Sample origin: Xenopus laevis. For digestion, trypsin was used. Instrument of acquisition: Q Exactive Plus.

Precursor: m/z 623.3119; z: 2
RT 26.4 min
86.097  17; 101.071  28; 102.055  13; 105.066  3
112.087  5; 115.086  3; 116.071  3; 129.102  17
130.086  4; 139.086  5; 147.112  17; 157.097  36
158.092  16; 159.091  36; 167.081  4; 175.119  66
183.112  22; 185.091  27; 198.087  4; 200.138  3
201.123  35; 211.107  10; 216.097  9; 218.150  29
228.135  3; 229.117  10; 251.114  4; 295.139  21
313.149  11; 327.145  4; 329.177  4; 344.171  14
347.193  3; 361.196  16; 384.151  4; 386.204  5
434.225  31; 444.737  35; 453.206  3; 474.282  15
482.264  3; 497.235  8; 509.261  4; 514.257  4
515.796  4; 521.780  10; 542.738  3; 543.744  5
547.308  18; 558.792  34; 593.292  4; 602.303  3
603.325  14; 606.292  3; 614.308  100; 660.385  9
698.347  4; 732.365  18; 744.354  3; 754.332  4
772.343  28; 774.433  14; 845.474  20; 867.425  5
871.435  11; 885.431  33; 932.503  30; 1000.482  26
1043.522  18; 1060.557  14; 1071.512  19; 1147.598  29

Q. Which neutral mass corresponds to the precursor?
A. Result 1244.609 Da; calc: (m/z − 1.00728) × 2.

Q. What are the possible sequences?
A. EVEREELWR
Certainty: 99%

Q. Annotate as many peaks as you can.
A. 614.31 precursor-H2O++ | 175.12 y1+ | 159.09 immonium W | 201.12 a2+ | 444.74 y6++ | 558.79 y8++ | 885.43 b7+ | 772.34 b6+ | 1000.48 y7-NH3+ | 1071.51 b8+ | 732.37 y5+ | 86.10 immonium L/I | 158.09 y1-NH3+ | 361.20 y2+ | 474.28 y3+ | 603.33 y4+ | 344.17 y2-NH3+ | 102.06 a1+ | 871.44 y6-NH3+ | 313.15 b5-H2O++ | 211.11 b2-H2O+ | 229.12 b2+ | 497.24 b4-NH3+ | 867.43 b7-H2O+ | 112.09 immonium R-NH3 | 514.26 b4+ | 509.26 y7++ | 754.33 b6-H2O+ | 744.35 a6+